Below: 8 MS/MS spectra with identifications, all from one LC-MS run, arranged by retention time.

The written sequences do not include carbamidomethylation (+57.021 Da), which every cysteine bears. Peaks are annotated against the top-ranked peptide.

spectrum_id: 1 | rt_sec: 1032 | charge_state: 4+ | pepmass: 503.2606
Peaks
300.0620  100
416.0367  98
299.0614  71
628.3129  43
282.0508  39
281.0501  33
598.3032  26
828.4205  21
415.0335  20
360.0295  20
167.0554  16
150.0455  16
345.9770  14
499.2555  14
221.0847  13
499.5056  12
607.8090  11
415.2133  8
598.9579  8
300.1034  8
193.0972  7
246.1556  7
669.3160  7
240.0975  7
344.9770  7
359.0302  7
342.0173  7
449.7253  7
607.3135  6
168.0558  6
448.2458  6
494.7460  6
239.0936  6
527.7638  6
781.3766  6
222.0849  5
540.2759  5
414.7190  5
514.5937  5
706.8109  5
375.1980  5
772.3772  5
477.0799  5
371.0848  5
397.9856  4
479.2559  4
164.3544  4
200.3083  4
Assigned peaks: 246.1556 is y(2) +AR, 375.1980 is y(3) +E, 828.4205 is y(7), 414.7190 is y(7)^2+, 607.3135 is y(11)^2+, 514.5937 is y(14)^3+ +AEK, 540.2759 is b(5), 669.3160 is b(6) +E, 527.7638 is b(10)^2+, 598.3032 is y(11)-H2O^2+
Rank 1: KPQDAEKDAAKPEQVEAR
Match confidence: 0.90
Competing matches: -
Molecular formula: C84H140N26O31
Calculated mass: 2009.0178 Da
Observed mass: 2009.013 Da

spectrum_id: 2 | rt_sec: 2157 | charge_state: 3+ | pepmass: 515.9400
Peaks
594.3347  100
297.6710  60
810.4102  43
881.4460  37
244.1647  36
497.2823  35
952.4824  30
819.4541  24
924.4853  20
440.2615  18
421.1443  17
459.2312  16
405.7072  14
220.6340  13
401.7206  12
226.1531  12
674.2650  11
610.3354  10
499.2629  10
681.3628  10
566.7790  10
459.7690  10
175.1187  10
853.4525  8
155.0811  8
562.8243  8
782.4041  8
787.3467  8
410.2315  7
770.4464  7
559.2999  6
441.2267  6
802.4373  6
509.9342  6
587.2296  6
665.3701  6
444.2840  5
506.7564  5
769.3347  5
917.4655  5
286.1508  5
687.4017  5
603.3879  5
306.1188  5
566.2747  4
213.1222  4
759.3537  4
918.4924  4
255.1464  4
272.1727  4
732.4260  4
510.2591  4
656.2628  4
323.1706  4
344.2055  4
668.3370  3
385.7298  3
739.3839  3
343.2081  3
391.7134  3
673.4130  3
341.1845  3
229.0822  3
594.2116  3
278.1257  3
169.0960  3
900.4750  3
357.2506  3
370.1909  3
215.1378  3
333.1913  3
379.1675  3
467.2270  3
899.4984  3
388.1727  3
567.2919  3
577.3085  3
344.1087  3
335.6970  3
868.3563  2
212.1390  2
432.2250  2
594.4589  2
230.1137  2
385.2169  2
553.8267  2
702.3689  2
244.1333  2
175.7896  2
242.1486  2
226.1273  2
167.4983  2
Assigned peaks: 175.1187 is y(1) +R, 272.1727 is y(2) +P, 343.2081 is y(3) +A, 440.2615 is y(4) +P, 220.6340 is y(4)^2+, 497.2823 is y(5) +G, 594.3347 is y(6) +P, 297.6710 is y(6)^2+, 665.3701 is y(7) +A, 333.1913 is y(7)^2+, 702.3689 is y(14)^2+, 242.1486 is b(3) +AAV, 610.3354 is b(6) +RPD, 681.3628 is b(7) +A, 341.1845 is b(7)^2+, 810.4102 is b(8) +E, 405.7072 is b(8)^2+, 881.4460 is b(9) +A, 441.2267 is b(9)^2+, 952.4824 is b(10) +A, 255.1464 is y(2)-NH3, 577.3085 is y(6)-NH3, 566.2747 is y(12)-NH3^2+, 432.2250 is b(9)-H2O^2+, 853.4525 is a(9), 924.4853 is a(10), 509.9342 is parent-H2O^3+, 155.0811 is internal PG, 169.0960 is internal AP, 323.1706 is internal APGP
Rank 1: AAVRPDAEAAPGPAPR
Match confidence: 0.99
Competing matches: -
Molecular formula: C66H108N22O21
Calculated mass: 1544.8059 Da
Observed mass: 1544.798 Da

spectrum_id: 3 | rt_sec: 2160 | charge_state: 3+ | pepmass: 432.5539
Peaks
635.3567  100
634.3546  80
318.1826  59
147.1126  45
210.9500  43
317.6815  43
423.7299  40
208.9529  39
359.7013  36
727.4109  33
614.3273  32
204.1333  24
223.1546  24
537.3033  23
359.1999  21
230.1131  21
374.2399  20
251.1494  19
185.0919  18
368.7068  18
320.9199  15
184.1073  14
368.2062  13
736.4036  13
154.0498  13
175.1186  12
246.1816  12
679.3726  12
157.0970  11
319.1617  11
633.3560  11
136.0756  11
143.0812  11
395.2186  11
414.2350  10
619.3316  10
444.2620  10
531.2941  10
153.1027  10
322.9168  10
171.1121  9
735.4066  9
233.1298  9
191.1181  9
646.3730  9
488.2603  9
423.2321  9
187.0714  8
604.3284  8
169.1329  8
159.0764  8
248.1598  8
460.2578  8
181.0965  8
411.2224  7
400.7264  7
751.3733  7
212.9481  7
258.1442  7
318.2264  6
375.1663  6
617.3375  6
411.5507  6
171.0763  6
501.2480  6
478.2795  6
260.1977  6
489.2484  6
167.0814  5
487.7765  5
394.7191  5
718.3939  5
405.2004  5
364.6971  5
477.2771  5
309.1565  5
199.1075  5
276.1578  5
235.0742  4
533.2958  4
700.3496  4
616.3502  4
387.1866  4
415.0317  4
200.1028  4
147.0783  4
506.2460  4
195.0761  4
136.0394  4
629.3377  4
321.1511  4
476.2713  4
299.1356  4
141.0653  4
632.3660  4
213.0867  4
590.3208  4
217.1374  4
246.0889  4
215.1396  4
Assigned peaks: 147.1126 is y(1) +K, 276.1578 is y(2) +E, 405.2004 is y(3) +E, 533.2958 is y(4) +K, 646.3730 is y(5) +I, 444.2620 is y(7)^2+ +LQ, 487.7765 is y(8)^2+ +S, 531.2941 is y(9)^2+ +S, 235.0742 is b(2) +SM[Oxidation], 258.1442 is y(2)-H2O, 387.1866 is y(3)-H2O, 171.0763 is b(2)-CH4SO, 411.2224 is parent-CH4SO^3+
Rank 1: SM[Oxidation]SSLQIKEEK
Match confidence: 0.90
Competing matches: -
Molecular formula: C53H94N14O21S
Calculated mass: 1294.6439 Da
Observed mass: 1294.640 Da

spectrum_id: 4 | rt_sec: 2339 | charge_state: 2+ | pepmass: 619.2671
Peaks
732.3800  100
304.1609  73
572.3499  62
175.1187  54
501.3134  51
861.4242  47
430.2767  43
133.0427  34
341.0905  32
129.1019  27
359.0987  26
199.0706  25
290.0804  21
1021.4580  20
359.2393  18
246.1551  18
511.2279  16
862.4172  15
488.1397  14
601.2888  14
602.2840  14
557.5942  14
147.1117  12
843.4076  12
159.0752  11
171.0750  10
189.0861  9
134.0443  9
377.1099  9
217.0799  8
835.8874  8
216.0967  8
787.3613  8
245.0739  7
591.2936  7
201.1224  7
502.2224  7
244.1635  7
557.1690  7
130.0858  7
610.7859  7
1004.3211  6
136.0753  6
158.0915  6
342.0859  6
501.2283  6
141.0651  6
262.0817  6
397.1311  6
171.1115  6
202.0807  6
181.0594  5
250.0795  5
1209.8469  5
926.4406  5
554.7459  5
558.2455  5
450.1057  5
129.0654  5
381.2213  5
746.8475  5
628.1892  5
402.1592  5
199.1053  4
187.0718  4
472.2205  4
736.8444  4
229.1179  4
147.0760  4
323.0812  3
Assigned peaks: 175.1187 is y(1) +R, 246.1551 is y(2) +A, 359.2393 is y(3) +L, 430.2767 is y(4) +A, 501.3134 is y(5) +A, 572.3499 is y(6) +A, 732.3800 is y(7) +C, 861.4242 is y(8) +E, 1021.4580 is y(9) +C, 511.2279 is y(9)^2+, 554.7459 is y(10)^2+ +S, 217.0799 is b(2) +ES, 377.1099 is b(3) +C, 158.0915 is y(1)-NH3, 843.4076 is y(8)-H2O, 502.2224 is y(9)-H2O^2+, 199.0706 is b(2)-H2O, 359.0987 is b(3)-H2O, 488.1397 is b(4)-H2O, 189.0861 is a(2), 290.0804 is internal CE, 133.0427 is Imm-C(cam), 134.0443 is Imm-C(cam) 13C
Rank 1: ESCECAAALAR
Match confidence: 0.99
Competing matches: -
Molecular formula: C47H80N16O19S2
Calculated mass: 1236.5227 Da
Observed mass: 1236.520 Da

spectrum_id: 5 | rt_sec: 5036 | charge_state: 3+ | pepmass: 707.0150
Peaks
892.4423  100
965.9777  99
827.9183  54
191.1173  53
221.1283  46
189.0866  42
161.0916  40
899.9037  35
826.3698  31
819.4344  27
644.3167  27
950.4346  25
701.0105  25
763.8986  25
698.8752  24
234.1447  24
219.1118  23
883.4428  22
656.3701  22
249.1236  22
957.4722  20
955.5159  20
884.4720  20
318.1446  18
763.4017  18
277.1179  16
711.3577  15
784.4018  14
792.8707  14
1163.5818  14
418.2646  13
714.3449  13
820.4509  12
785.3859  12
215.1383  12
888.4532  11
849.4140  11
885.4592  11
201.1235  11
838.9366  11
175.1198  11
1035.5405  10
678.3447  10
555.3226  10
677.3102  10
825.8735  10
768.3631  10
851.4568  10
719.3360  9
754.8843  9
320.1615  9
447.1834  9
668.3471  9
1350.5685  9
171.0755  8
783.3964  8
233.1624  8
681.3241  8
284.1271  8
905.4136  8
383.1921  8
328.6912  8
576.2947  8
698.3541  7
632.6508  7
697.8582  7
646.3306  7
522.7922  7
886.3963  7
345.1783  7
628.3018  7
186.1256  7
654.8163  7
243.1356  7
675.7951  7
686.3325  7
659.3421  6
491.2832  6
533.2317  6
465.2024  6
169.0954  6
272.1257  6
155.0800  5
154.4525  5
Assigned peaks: 234.1447 is y(2) +SK, 418.2646 is y(4) +AL, 555.3226 is y(5) +H, 656.3701 is y(6) +T, 328.6912 is y(6)^2+, 884.4720 is y(8) +DI, 955.5159 is y(9) +A, 698.8752 is y(13)^2+, 763.4017 is y(14)^2+ +E, 827.9183 is y(15)^2+ +E, 892.4423 is y(16)^2+ +E, 965.9777 is y(17)^2+ +F, 644.3167 is y(17)^3+, 189.0866 is b(2) +ST, 465.2024 is b(4) +FE, 533.2317 is b(9)^2+, 1350.5685 is b(12) +VAD, 675.7951 is b(12)^2+, 201.1235 is y(4)-NH3^2+, 754.8843 is y(14)-NH3^2+, 883.4428 is y(16)-H2O^2+, 957.4722 is y(17)-NH3^2+, 171.0755 is b(2)-H2O, 318.1446 is b(3)-H2O, 447.1834 is b(4)-H2O, 161.0916 is a(2), 701.0105 is parent-H2O^3+, 215.1383 is internal IT, 221.1283 is internal TF-CO, 249.1236 is internal TF, 277.1179 is internal FE, 763.8986 is y(14)^2+ 13C
Rank 1: STFEEEGREVADITHALSK
Match confidence: 0.99
Competing matches: -
Molecular formula: C90H143N25O34
Calculated mass: 2118.0229 Da
Observed mass: 2118.023 Da

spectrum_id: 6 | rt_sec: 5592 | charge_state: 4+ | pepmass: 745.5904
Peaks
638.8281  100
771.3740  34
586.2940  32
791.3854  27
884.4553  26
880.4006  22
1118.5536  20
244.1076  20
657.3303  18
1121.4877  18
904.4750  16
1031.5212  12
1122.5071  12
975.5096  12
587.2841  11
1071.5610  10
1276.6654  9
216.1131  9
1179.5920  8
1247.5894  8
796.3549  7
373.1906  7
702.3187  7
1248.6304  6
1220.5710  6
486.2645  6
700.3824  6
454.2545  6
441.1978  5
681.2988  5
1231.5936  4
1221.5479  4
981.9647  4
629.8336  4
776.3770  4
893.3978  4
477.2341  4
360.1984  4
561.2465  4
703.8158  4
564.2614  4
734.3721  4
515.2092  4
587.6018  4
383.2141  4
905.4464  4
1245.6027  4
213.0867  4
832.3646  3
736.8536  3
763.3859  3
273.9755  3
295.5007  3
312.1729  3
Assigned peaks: 312.1729 is y(2) +HR, 383.2141 is y(3) +A, 454.2545 is y(4) +A, 700.3824 is y(6) +FV, 1245.6027 is y(11), 796.3549 is y(13)^2+ +WC, 880.4006 is y(15)^2+ +PA, 681.2988 is b(6), 893.3978 is b(8) +PD, 1121.4877 is b(10) +LD, 561.2465 is b(10)^2+, 1220.5710 is b(11) +V
Rank 1: SIHPDMPDLDVPAWCSSNQEFVAAHR
Match confidence: 0.90
Competing matches: -
Molecular formula: C129H191N37O41S2
Calculated mass: 2978.3440 Da
Observed mass: 2978.332 Da

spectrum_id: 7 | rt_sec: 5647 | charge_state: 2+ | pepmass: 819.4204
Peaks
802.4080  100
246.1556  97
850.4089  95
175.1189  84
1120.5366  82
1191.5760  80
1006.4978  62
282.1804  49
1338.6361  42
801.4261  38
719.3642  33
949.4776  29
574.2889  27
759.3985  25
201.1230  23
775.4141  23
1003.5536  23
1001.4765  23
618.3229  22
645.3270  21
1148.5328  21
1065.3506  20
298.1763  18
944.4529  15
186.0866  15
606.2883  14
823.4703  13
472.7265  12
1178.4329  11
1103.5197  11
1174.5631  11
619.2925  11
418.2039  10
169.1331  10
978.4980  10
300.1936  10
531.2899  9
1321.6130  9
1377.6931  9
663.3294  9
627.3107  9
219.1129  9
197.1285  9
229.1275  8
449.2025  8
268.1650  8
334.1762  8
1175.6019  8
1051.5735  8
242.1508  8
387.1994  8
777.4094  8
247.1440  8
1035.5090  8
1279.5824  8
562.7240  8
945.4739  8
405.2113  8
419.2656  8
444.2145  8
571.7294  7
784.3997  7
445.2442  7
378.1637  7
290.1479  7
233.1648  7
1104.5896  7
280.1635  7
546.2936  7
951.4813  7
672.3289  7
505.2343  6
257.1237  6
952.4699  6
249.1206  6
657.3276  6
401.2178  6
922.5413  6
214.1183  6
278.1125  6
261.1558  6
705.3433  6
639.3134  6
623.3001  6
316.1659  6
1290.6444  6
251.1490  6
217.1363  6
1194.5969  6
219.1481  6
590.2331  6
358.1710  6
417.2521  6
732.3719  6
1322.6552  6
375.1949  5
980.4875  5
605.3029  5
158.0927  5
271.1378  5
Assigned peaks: 175.1189 is y(1) +R, 290.1479 is y(2) +D, 418.2039 is y(3) +Q, 531.2899 is y(4) +I, 618.3229 is y(5) +S, 719.3642 is y(6) +T, 850.4089 is y(7) +M, 949.4776 is y(8) +V, 1006.4978 is y(9) +G, 1120.5366 is y(10) +N, 1191.5760 is y(11) +A, 1338.6361 is y(12) +F, 201.1230 is b(2) +LS, 300.1936 is b(3) +V, 158.0927 is y(1)-NH3, 1103.5197 is y(10)-NH3, 1174.5631 is y(11)-NH3, 1321.6130 is y(12)-NH3, 282.1804 is b(3)-H2O, 672.3289 is b(7)-NH3, 186.0866 is internal AN, 219.1129 is internal FA, 219.1481 is internal VF-CO, 242.1508 is internal IQ, 247.1440 is internal VF, 271.1378 is internal NGV, 316.1659 is internal SVF-H2O, 334.1762 is internal SVF, 405.2113 is internal SVFA
Rank 1: LSVFANGVMTSIQDR
Match confidence: 0.99
Competing matches: -
Molecular formula: C70H116N20O23S
Calculated mass: 1636.8243 Da
Observed mass: 1636.826 Da
Looks chimeric with: DM[Oxidation]HGDSEYNIMFGPDICGPGTK/3 at m/z 819.67, with 732.3719 is y(7), 944.4529 is y(9), 1001.4765 is y(10), 1065.3506 is b(9), 1148.5328 is y(11), 1279.5824 is y(12)

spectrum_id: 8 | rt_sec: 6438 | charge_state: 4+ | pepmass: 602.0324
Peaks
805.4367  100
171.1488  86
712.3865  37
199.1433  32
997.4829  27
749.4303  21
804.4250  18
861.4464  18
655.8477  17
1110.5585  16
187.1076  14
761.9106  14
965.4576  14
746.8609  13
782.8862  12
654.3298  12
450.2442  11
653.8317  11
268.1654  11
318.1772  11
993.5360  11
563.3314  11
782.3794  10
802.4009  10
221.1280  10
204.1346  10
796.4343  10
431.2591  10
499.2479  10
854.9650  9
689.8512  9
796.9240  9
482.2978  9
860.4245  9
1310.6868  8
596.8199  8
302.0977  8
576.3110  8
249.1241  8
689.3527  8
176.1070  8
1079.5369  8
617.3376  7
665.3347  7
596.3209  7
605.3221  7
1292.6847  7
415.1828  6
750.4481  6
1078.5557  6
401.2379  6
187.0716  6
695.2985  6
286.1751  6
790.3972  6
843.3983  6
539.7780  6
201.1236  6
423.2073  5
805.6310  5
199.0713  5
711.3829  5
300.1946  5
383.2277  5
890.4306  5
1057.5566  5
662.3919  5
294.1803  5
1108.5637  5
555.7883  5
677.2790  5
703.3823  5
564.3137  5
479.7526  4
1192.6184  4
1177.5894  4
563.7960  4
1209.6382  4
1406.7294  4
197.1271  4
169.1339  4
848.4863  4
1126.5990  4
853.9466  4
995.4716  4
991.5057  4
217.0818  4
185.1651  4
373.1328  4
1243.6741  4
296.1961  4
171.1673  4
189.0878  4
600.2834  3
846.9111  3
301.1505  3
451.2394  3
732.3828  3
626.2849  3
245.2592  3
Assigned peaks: 294.1803 is y(2) +FK, 665.3347 is y(5) +FSH, 802.4009 is y(6) +H, 965.4576 is y(7) +Y, 1078.5557 is y(8) +L, 539.7780 is y(8)^2+, 596.3209 is y(9)^2+ +I, 653.8317 is y(10)^2+ +D, 689.3527 is y(11)^2+ +A, 746.8609 is y(12)^2+ +D, 782.3794 is y(13)^2+ +A, 846.9111 is y(14)^2+ +E, 890.4306 is y(15)^2+ +S, 249.1241 is b(2) +FT, 626.2849 is b(5) +FTE, 695.2985 is b(6)-H2O, 221.1280 is a(2), 596.8199 is y(9)^2+ 13C, 654.3298 is y(10)^2+ 13C, 689.8512 is y(11)^2+ 13C, 782.8862 is y(13)^2+ 13C
Rank 1: FTFTESEADADILYHFSHFK
Match confidence: 0.90
Competing matches: -
Molecular formula: C113H153N25O34
Calculated mass: 2404.1012 Da
Observed mass: 2404.100 Da

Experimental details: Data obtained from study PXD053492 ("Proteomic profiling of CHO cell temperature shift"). This one is from Cricetulus griseus. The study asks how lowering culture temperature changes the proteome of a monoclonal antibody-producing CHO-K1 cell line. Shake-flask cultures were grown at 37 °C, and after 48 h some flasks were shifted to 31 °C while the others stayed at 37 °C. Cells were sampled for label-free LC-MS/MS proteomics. The sample: strain: CHO-K1 (monoclonal antibody producing); material: cells; medium: SFM-II; treatment: 37 °C (no shift). Proteolytic enzyme: trypsin. The peptide ions were fragmented by HCD; the mass spectrometer was Orbitrap Eclipse.